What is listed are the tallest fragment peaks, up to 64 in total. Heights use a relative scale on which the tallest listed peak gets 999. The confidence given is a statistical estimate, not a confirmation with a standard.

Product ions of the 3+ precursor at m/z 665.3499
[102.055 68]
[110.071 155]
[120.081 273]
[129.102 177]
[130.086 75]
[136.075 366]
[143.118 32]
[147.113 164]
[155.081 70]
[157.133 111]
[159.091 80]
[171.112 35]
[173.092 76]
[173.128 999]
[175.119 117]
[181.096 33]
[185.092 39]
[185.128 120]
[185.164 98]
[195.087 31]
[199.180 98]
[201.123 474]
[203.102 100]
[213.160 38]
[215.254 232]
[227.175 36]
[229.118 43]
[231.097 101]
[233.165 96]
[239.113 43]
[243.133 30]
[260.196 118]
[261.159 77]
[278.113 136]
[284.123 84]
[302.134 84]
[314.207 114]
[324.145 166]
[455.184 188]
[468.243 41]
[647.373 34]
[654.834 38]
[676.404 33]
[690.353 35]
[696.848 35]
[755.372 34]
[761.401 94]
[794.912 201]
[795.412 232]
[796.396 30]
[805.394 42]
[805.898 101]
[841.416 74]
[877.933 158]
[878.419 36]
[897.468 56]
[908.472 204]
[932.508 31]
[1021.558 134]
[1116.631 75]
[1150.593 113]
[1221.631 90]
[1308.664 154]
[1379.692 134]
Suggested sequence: SILATEASAELFDEEKLK
How sure: 99%
Competing matches: none
Modifications: none
Precursor mass error: +1.2 ppm
Share of listed intensity explained: 62%
Cleavages seen: 12 of 17
Residues the ladder does not order: S1-I2, T5-E6, D13-K16
Peaks accounted for: {"147.113": "y1", "260.196": "y2", "761.401": "y6", "908.472": "y7", "1021.558": "y8", "1150.593": "y9", "1221.631": "y10", "1308.664": "y11", "654.834": "y11 2+", "1379.692": "y12", "690.353": "y12 2+", "805.394": "y14 2+", "897.468": "y16 2+", "201.123": "b2", "314.207": "b3", "129.102": "y1-H2O", "130.086": "y1-NH3", "796.396": "y14-H2O 2+", "173.128": "a2", "155.081": "internal AT-H2O", "157.133": "internal LA-CO", "173.092": "internal AT", "185.128": "internal LA", "199.180": "internal IL-CO", "203.102": "internal TE-CO", "227.175": "internal IL", "231.097": "internal TE", "233.165": "internal LF-CO", "243.133": "internal EL", "261.159": "internal LF", "284.123": "internal ATE-H2O", "302.134": "internal ATE", "102.055": "immonium E", "120.081": "immonium F"}

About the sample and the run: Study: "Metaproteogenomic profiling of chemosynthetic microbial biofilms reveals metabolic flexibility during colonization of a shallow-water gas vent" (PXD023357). Experimental condition: organism: microbial mat metagenome (Epsilon- and Gammaproteobacteria); material: filamentous microbial biofilm; setting: shallow-water marine gas vent, about 3 m depth; extract: total protein, Laemmli buffer and urea, in-gel trypsin digest; method: label-free nanoLC-MS/MS, C18, Q Exactive HF, data-dependent acquisition. The sample was digested using trypsin.